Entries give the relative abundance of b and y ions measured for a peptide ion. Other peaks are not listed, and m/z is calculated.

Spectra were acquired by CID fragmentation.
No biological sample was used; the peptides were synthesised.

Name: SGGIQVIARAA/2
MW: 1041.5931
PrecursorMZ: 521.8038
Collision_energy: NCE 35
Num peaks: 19
161.092 3 y2
202.082 3 b3
315.166 10 b4
317.193 15 y3
364.724 2 y7^2
388.230 22 y4
421.266 10 y8^2
441.761 62 b9^2
443.225 15 b5
449.777 3 y9^2
477.280 100 b10^2
501.314 39 y5
542.293 16 b6
600.383 25 y6
655.377 21 b7
726.414 14 b8
728.441 31 y7
841.525 2 y8
882.516 18 b9

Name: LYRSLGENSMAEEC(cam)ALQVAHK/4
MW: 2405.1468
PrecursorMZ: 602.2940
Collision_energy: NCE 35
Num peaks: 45
277.155 2 b2
284.172 2 y2
317.190 1 b5^2
355.209 2 y3
410.222 11 b7^2
419.208 3 y11^3
433.256 4 b3
454.277 5 y4
462.888 7 y12^3
463.747 3 y8^2
467.243 13 b8^2
491.899 3 y13^3
510.759 18 b9^2
520.288 3 b4
528.269 10 y9^2
529.913 14 y14^3
572.927 3 y15^3
576.279 9 b10^2
582.336 7 y5
591.935 2 y16^3
592.790 10 y10^2
611.798 1 b11^2
628.309 100 y11^2
629.629 15 y17^3
633.372 8 b5
658.640 3 y18^3
676.319 3 b12^2
690.393 6 b6
693.829 46 y12^2
695.420 7 y6
710.674 15 y19^3
737.345 33 y13^2
740.840 1 b13^2
754.021 3 b20^3
765.028 11 y20^3
766.457 5 y7
794.366 24 y14^2
819.436 14 b7
820.856 10 b14^2
856.374 1 b15^2
858.888 2 y15^2
887.398 6 y16^2
926.488 2 y8
933.479 4 b8
1020.511 4 b9

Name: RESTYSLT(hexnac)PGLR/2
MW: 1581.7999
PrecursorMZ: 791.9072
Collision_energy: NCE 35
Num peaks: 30
286.151 12 b2
288.203 3 y2
345.224 8 y3
373.183 7 b3
430.248 7 y6^2
442.277 69 y4
473.764 1 y7^2
474.231 12 b4
555.295 2 y8^2
571.272 2 b8^2
605.819 2 y9^2
619.799 3 b9^2
637.294 16 b5
648.309 6 b10^2
649.335 2 y10^2
704.851 5 b11^2
713.857 4 y11^2
724.326 10 b6
746.404 26 y5
837.410 23 b7
859.488 17 y6
946.520 23 y7
1109.584 29 y8
1141.537 32 b8
1210.631 25 y9
1238.590 2 b9
1295.611 9 b10
1297.663 69 y10
1408.695 99 b11
1426.706 100 y11

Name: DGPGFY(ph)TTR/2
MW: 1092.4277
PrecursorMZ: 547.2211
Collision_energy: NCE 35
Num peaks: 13
175.119 1 y1
276.167 3 y2
327.130 5 b4
377.214 8 y3
384.160 2 y5^2
461.197 100 y7^2
474.198 18 b5
489.708 16 y8^2
620.244 66 y4
717.228 2 b6
767.312 21 y5
824.334 12 y6
921.387 1 y7

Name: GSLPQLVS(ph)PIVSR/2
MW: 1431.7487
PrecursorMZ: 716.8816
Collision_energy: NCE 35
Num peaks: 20
258.145 2 b3
262.151 6 y2
361.219 3 y3
474.303 4 y4
483.256 2 b5
539.786 22 y9^2
571.356 14 y5
588.313 100 y10^2
596.340 10 b6
644.855 9 y11^2
688.371 25 y12^2
695.409 33 b7
738.355 32 y6
837.423 10 y7
862.407 2 b8
950.507 5 y8
1072.544 2 b10
1171.612 4 b11
1175.618 4 y10
1258.644 2 b12

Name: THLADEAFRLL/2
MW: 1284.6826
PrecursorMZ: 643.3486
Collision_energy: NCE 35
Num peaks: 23
239.114 39 b2
245.186 2 y2
334.156 5 b6^2
352.198 34 b3
401.287 14 y3
423.235 12 b4
432.235 1 y7^2
443.209 1 b8^2
521.259 55 b9^2
524.295 2 y9^2
538.262 15 b5
548.355 23 y4
577.801 74 b10^2
592.825 26 y10^2
619.393 17 y5
667.305 7 b6
738.342 10 b7
748.435 21 y6
863.462 27 y7
885.410 8 b8
934.499 86 y8
1041.511 5 b9
1047.583 100 y9

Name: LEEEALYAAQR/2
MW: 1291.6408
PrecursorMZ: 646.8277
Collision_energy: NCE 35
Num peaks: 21
243.134 13 b2
303.178 15 y2
304.661 2 y5^2
372.177 10 b3
374.215 39 y3
396.722 2 y7^2
445.252 69 y4
501.219 11 b4
525.764 12 y9^2
572.256 27 b5
590.286 4 y10^2
608.315 100 y5
685.340 52 b6
721.399 41 y6
792.436 23 y7
848.404 44 b7
919.441 32 b8
921.479 18 y8
990.478 18 b9
1050.521 33 y9
1118.536 12 b10

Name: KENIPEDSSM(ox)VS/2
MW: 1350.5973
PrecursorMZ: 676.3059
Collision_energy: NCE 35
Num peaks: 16
258.145 5 b2
439.186 1 y4
457.217 3 b8^2
485.272 76 b4
526.218 2 y5
574.250 10 b10^2
582.325 2 b5
623.785 49 b11^2
641.245 3 y6
711.367 4 b6
826.394 4 b7
867.340 100 y8
913.426 3 b8
980.424 1 y9
1000.458 1 b9
1147.494 8 b10

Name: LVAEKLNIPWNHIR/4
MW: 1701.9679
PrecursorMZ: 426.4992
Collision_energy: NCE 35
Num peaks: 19
242.466 1 y5^3
271.171 3 b5^2
274.817 7 y6^3
312.512 2 y7^3
327.713 4 b6^2
350.526 4 y8^3
363.196 2 y5^2
384.734 5 b7^2
411.722 100 y6^2
413.239 10 b4
441.276 10 b8^2
468.264 18 y7^2
525.286 44 y8^2
530.635 2 y13^3
541.334 19 b5
581.828 5 y9^2
582.842 5 b10^2
654.419 2 b6
768.461 10 b7

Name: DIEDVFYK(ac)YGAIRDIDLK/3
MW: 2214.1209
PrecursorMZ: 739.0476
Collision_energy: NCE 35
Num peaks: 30
229.118 3 b2
244.658 1 y4^2
260.197 3 y2
358.161 3 b3
472.282 2 y8^2
473.188 7 b4
488.308 1 y4
500.793 4 y9^2
526.750 1 b8^2
572.256 10 b5
582.325 7 y10^2
603.335 1 y5
608.282 2 b9^2
636.793 1 b10^2
667.377 6 y11^2
719.325 5 b6
728.853 3 b12^2
748.909 10 y12^2
806.904 1 b13^2
822.443 29 y13^2
864.417 2 b14^2
872.520 13 y7
882.388 3 b7
920.959 1 b15^2
929.491 32 y15^2
978.473 2 b16^2
994.012 100 y16^2
1035.015 10 b17^2
1052.494 2 b8
1215.557 1 b9